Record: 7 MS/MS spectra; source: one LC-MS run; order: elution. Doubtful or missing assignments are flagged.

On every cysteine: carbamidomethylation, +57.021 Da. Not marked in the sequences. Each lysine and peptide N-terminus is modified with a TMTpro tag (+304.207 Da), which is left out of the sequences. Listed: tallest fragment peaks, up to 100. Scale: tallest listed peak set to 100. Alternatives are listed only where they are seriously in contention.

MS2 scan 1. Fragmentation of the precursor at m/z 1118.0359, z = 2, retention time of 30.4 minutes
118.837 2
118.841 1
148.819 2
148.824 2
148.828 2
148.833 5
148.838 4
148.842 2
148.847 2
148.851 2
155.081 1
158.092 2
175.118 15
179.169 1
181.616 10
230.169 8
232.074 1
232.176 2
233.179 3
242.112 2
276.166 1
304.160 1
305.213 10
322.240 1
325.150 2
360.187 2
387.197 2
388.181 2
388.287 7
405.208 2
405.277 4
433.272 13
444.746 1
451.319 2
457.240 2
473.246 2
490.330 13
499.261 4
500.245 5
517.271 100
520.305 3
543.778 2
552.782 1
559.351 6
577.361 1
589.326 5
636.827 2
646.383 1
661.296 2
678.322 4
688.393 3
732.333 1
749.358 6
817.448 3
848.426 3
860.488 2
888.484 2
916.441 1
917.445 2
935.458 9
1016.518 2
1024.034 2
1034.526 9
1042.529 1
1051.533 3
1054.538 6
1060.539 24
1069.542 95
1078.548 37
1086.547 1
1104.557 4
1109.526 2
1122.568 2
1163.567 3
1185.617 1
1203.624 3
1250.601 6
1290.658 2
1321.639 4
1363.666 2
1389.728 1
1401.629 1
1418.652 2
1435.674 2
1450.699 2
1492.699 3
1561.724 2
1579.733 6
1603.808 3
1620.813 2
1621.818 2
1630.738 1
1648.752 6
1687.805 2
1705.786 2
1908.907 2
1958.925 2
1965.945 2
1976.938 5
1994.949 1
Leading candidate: QSS(ph)VSSTASVNLGDPGSTR at M+1
Match confidence: possible, 45%
Close rivals: QSSVSS(ph)TASVNLGDPGSTR at M+1 [unlikely, 15%]; QSSVS(ph)STASVNLGDPGSTR at M+1 [unlikely, 15%]; QSSVSST(ph)ASVNLGDPGSTR at M+1 [unlikely, 5%]
Same sequence; the site is what is uncertain.
Observed mass: 2234.057 Da (M+1 peak)
Annotated peaks under the best match:
- 158.092: y_1-NH3+
- 175.118: y_1+
- 242.112: int. PGS
- 276.166: y_2+
- 305.213: cleaved tag
- 405.277: a_1+
- 433.272: b_1+
- 499.261: y_5-H2O+
- 500.245: y_5-NH3+
- 517.271: y_5+
- 520.305: b_2+
- 589.326: b_3-H3PO4+
- 688.393: b_4-H3PO4+
- 916.441: y_9+
- 917.445: y_9+ 13C

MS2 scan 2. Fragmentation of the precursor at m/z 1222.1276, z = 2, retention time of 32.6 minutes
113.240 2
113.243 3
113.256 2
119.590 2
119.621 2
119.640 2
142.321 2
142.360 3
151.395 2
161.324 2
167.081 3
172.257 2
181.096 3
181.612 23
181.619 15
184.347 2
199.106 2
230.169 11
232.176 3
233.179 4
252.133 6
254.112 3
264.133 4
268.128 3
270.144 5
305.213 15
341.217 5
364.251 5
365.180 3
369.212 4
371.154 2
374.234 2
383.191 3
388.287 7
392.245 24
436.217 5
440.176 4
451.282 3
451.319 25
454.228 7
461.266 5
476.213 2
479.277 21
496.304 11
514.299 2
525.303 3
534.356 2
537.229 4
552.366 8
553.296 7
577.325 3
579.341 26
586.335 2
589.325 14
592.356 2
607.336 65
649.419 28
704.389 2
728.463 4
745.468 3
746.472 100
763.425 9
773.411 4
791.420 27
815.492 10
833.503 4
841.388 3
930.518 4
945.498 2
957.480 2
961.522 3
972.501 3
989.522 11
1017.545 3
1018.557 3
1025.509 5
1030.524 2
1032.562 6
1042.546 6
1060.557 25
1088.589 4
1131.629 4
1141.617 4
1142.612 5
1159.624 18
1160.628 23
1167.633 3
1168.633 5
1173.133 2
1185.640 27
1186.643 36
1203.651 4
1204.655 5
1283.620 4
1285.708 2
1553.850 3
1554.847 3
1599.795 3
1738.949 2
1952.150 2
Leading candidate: SSQPSPTAVPASDS(ph)PPTK at M+1
Match confidence: likely, 75%
Close rivals: SSQPSPTAVPAS(ph)DSPPTK at M+1 [unlikely, 20%]
Same sequence; the site is what is uncertain.
Observed mass: 2442.241 Da (M+1 peak)
Annotated peaks under the best match:
- 181.096: int. PT-H2O
- 199.106: int. PT
- 252.133: int. PTA-H2O
- 270.144: int. PTA
- 305.213: cleaved tag
- 364.251: a_1+
- 369.212: int. PTAV
- 371.154: int. PASD
- 383.191: int. PSPT
- 392.245: b_1+
- 451.282: a_2+
- 451.319: y_1+
- 454.228: int. PSPTA
- 461.266: b_2-H2O+
- 479.277: b_2+
- 534.356: y_2-H2O+
- 552.366: y_2+
- 553.296: int. PSPTAV
- 579.341: a_3+
- 589.325: b_3-H2O+
- 607.336: b_3+
- 649.419: y_3+
- 704.389: b_4+
- 728.463: y_4-H2O+
- 746.472: y_4+
- 763.425: a_5+
- 773.411: b_5-H2O+
- 791.420: b_5+
- 815.492: y_5-H3PO4+
- 930.518: y_6-H3PO4+
- 961.522: a_7+
- 972.501: b_7-NH3+
- 989.522: b_7+
- 1017.545: y_7-H3PO4+
- 1018.557: y_7-H3PO4+ 13C
- 1032.562: a_8+
- 1042.546: b_8-H2O+
- 1060.557: b_8+
- 1088.589: y_8-H3PO4+
- 1131.629: a_9+
- 1141.617: b_9-H2O+
- 1142.612: b_9-H2O+ 13C
- 1159.624: b_9+
- 1160.628: b_9+ 13C
- 1185.640: y_9-H3PO4+
- 1186.643: y_9-H3PO4+ 13C
- 1283.620: y_9+
- 1553.850: y_13-H3PO4+
- 1554.847: y_13-H3PO4+ 13C

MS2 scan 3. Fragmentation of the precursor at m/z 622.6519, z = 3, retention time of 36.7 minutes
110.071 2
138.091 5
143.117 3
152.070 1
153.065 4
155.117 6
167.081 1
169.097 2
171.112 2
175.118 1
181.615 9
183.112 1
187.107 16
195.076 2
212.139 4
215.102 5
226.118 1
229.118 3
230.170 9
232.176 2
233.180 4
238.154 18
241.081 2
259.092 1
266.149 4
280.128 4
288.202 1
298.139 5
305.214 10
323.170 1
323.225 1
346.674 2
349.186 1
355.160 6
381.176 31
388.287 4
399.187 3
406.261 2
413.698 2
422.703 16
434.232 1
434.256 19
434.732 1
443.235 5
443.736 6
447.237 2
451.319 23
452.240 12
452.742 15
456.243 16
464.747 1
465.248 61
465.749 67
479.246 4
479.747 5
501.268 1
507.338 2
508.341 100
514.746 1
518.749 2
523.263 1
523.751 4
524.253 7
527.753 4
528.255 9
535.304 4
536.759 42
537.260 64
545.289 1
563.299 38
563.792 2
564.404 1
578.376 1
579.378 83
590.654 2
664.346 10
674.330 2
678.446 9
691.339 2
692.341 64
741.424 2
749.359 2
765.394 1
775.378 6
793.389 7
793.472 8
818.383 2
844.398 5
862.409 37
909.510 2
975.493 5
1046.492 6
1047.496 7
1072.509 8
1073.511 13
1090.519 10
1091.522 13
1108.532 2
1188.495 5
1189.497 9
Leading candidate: EEETS(ph)IDVAGK
Match confidence: confident, 98%
Molecular formula: C64[13C]14H131N14[15N]4O31P
Precursor error: +1.2 ppm
Observed mass: 1864.934 Da
Residues the ladder does not order: S5-I6
Annotated peaks:
- 143.117: int. VA-CO
- 171.112: int. VA
- 187.107: int. DV-CO
- 215.102: int. DV
- 229.118: int. ID
- 241.081: int. EE-H2O
- 259.092: int. EE
- 305.214: cleaved tag
- 406.261: a_1+
- 434.256: b_1+
- 451.319: y_1+
- 508.341: y_2+
- 535.304: a_2+
- 545.289: b_2-H2O+
- 563.299: b_2+
- 579.378: y_3+
- 664.346: a_3+
- 674.330: b_3-H2O+
- 678.446: y_4+
- 692.341: b_3+
- 765.394: a_4+
- 775.378: b_4-H2O+
- 793.389: b_4+
- 793.472: y_5+
- 862.409: b_5-H3PO4+
- 975.493: b_6-H3PO4+
- 1090.519: b_7-H3PO4+
- 1188.495: b_7+

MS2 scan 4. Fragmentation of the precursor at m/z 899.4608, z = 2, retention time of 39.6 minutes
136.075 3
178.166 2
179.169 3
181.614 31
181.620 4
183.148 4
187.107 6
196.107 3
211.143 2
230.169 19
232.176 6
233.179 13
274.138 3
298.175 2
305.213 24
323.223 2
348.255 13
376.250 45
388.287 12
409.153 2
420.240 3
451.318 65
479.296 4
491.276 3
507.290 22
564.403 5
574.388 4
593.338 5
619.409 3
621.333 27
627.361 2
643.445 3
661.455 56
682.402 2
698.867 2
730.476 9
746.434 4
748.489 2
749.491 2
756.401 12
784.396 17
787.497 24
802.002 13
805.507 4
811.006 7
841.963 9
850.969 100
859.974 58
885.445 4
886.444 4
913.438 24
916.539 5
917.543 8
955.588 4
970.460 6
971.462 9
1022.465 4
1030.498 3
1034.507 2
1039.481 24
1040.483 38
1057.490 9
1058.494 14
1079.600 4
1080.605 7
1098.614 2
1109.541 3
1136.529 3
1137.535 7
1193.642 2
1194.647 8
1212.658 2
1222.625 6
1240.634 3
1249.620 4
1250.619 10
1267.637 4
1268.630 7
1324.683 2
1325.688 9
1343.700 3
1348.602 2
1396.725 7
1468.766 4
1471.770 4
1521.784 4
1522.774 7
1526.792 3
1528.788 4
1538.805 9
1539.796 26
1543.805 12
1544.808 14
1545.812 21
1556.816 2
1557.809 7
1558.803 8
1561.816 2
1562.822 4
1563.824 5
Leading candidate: AMNYEGS(ph)PIK
Match confidence: confident, 99%
Molecular formula: C64[13C]14H127N14[15N]4O25PS
Precursor error: +2.3 ppm
Observed mass: 1796.907 Da
Residues the ladder does not order: none
Annotated peaks:
- 136.075: imm(Y)
- 305.213: cleaved tag
- 348.255: a_1+
- 376.250: b_1+
- 409.153: int. MNY
- 451.318: y_1+
- 479.296: a_2+
- 507.290: b_2+
- 564.403: y_2+
- 593.338: a_3+
- 621.333: b_3+
- 643.445: y_3-H2O+
- 661.455: y_3+
- 730.476: y_4-H3PO4+
- 756.401: a_4+
- 784.396: b_4+
- 787.497: y_5-H3PO4+
- 885.445: a_5+
- 886.444: a_5+ 13C
- 913.438: b_5+
- 916.539: y_6-H3PO4+
- 970.460: b_6+
- 1039.481: b_7-H3PO4+
- 1079.600: y_7-H3PO4+
- 1136.529: b_8-H3PO4+
- 1193.642: y_8-H3PO4+
- 1249.620: b_9-H3PO4+
- 1324.683: y_9-H3PO4+

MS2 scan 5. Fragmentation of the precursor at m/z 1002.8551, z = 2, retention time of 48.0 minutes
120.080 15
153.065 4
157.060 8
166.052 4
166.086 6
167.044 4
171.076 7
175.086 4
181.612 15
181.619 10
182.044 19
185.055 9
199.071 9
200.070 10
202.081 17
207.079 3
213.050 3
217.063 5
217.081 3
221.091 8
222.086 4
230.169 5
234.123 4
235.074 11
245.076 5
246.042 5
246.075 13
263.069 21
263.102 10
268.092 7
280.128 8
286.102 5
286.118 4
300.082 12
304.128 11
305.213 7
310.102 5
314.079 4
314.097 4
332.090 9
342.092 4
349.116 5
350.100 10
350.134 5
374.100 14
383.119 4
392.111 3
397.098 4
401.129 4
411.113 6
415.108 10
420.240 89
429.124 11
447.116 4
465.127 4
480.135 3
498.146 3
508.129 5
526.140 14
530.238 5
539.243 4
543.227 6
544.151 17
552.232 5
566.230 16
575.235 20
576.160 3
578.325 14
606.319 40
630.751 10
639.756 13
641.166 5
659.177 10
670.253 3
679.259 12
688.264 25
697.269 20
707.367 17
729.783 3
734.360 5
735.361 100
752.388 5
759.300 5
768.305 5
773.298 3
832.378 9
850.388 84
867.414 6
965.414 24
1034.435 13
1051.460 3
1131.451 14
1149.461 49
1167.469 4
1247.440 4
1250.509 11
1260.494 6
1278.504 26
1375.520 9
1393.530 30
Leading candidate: DWEDDS(ph)DEDM(ox)SNF
Match confidence: confident, 99%
Molecular formula: C73[13C]7H111N16[15N]2O38PS
Precursor error: +0.8 ppm
Observed mass: 2003.696 Da
Residues the ladder does not order: S6-D7, E8-S11
Annotated peaks:
- 120.080: imm(F)
- 166.086: y_1+
- 202.081: int. SN
- 207.079: int. M(ox)S-CO
- 217.063: int. M(ox)S-H2O
- 217.081: int. ED-CO
- 235.074: int. M(ox)S
- 245.076: int. ED
- 263.069: int. DM(ox)
- 263.102: y_2-NH3+
- 280.128: y_2+
- 305.213: cleaved tag
- 332.090: int. DM(ox)S-H2O
- 349.116: int. M(ox)SN
- 350.100: int. DM(ox)S
- 350.134: y_3-NH3+
- 374.100: int. EDM(ox)-H2O
- 392.111: int. EDM(ox)
- 420.240: b_1+
- 578.325: a_2+
- 606.319: b_2+
- 707.367: a_3+
- 735.361: b_3+
- 832.378: b_4-H2O+
- 850.388: b_4+
- 965.414: b_5+
- 1034.435: b_6-H3PO4+
- 1149.461: b_7-H3PO4+
- 1247.440: b_7+
- 1278.504: b_8-H3PO4+
- 1393.530: b_9-H3PO4+

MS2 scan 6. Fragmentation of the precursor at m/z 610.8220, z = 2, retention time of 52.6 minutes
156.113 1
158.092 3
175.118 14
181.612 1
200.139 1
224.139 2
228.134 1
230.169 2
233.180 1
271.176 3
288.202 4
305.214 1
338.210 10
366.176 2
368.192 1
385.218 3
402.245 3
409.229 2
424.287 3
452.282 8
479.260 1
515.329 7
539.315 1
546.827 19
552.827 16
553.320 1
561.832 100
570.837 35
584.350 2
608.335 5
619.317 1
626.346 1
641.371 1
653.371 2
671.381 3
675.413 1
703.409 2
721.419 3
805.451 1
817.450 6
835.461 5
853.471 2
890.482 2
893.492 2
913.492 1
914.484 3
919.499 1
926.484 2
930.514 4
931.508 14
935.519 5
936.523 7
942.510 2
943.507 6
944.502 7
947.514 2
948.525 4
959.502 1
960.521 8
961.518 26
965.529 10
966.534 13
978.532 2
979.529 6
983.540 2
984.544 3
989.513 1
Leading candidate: FSS(ph)LNLR
Match confidence: confident, 98%
Molecular formula: C45[13C]7H87N12[15N]2O17P
Precursor error: +0.6 ppm
Observed mass: 1219.629 Da
Residues the ladder does not order: none
Annotated peaks:
- 158.092: y_1-NH3+
- 175.118: y_1+
- 271.176: y_2-NH3+
- 288.202: y_2+
- 305.214: cleaved tag
- 385.218: y_3-NH3+
- 402.245: y_3+
- 424.287: a_1+
- 452.282: b_1+
- 515.329: y_4+
- 539.315: b_2+
- 561.832: precursor-H3PO4++
- 584.350: y_5-H3PO4+
- 608.335: b_3-H3PO4+
- 671.381: y_6-H3PO4+
- 721.419: b_4-H3PO4+
- 835.461: b_5-H3PO4+

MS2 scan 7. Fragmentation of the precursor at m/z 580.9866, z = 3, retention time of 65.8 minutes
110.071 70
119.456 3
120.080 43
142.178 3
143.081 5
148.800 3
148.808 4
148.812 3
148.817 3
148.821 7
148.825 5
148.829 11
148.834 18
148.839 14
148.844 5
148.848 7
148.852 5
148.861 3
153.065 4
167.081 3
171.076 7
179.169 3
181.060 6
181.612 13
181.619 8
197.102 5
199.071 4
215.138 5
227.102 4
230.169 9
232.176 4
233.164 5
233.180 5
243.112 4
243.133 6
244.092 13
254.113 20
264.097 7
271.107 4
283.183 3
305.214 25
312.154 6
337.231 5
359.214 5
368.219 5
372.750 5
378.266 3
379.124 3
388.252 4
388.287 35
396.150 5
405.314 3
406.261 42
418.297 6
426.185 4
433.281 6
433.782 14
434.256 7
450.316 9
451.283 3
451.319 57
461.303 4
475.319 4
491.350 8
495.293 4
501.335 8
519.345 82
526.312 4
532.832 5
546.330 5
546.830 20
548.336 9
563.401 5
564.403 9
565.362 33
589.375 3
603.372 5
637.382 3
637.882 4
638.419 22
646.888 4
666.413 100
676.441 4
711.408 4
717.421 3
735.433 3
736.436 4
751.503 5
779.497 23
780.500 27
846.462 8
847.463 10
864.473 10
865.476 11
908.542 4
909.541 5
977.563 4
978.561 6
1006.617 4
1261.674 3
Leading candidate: TLFLEST(ph)NK
Match confidence: probable, 90%
Close rivals: TLFLES(ph)TNK [unlikely, 5%]
Same sequence; the site is what is uncertain.
Molecular formula: C63[13C]14H128N13[15N]4O25P
Precursor error: +1.4 ppm
Observed mass: 1739.938 Da
Residues the ladder does not order: S6-T7
Annotated peaks under the best match:
- 120.080: imm(F)
- 215.138: int. LE-CO
- 243.133: int. LE
- 283.183: y_2++
- 305.214: cleaved tag
- 368.219: y_4-H3PO4++
- 378.266: a_1+
- 406.261: b_1+
- 451.319: y_1+
- 491.350: a_2+
- 501.335: b_2-H2O+
- 519.345: b_2+
- 565.362: y_2+
- 638.419: a_3+
- 666.413: b_3+
- 735.433: y_4-H3PO4+
- 751.503: a_4+
- 779.497: b_4+
- 864.473: y_5-H3PO4+
- 908.542: b_5+
- 977.563: b_6-H2O+

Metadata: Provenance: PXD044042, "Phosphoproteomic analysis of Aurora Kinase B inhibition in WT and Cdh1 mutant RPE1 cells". The specimen is from Homo sapiens. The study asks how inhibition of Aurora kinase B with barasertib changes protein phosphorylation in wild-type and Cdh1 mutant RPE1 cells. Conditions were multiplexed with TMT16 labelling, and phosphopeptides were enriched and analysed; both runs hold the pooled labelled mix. Recorded for this sample: strain: RPE1; material: cells; tmt mix: wild type and Cdh1 mutant, barasertib and untreated. For digestion, trypsin was used. For these measurements the instrument was Orbitrap Eclipse and fragmentation was done by HCD.